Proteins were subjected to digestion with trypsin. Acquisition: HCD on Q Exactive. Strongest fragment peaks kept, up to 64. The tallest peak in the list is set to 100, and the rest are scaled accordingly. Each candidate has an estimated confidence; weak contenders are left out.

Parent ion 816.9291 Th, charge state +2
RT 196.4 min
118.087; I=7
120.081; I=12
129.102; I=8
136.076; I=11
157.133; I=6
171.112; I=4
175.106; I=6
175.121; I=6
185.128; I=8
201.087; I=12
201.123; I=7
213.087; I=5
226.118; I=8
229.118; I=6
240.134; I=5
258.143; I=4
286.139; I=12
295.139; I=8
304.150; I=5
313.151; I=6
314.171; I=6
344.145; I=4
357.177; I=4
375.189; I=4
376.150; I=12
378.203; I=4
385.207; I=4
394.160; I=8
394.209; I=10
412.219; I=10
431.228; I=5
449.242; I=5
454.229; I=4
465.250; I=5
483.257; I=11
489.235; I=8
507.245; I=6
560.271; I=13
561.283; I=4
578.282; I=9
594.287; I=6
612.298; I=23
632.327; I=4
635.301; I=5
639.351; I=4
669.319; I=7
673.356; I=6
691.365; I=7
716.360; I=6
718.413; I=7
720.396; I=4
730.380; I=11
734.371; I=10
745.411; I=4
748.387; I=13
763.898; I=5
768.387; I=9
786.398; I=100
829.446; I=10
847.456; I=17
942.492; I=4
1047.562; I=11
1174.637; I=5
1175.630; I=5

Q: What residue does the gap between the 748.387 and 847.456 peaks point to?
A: A gap of 99.069 fits valine (V), residue mass 99.068.

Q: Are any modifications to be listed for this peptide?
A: No, none to report.

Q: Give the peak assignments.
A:
118.087: y1
175.106: y2
304.150: y3
375.189: y4
561.283: y6
632.327: y7
786.398: y9
942.492: y11
394.160: b3
507.245: b4
578.282: b5
691.365: b6
748.387: b7
847.456: b8
286.139: y3-H2O
357.177: y4-H2O
768.387: y9-H2O
213.087: b2-H2O
376.150: b3-H2O
489.235: b4-H2O
560.271: b5-H2O
673.356: b6-H2O
730.380: b7-H2O
829.446: b8-H2O
720.396: a7
157.133: internal LA-CO
171.112: internal LG
185.128: internal LA
201.087: internal AE
226.118: internal PGA
240.134: internal ASV-H2O
258.143: internal ASV
313.151: internal PGAS
378.203: internal TYL
412.219: internal PGASV
449.242: internal TYLA
483.257: internal PGASVA
136.076: immonium Y

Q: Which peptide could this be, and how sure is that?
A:
1. ETYLALGVPGASVAEGV (confidence 99%)

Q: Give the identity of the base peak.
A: The m/z 786.398 peak is y9, meaning the last 9 residues (PGASVAEGV), charge 1+.

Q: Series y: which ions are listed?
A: y1, y2, y3, y4, y6, y7, y9 and y11.

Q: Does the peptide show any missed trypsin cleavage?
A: No, none.

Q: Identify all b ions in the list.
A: b3, b4, b5, b6, b7 and b8.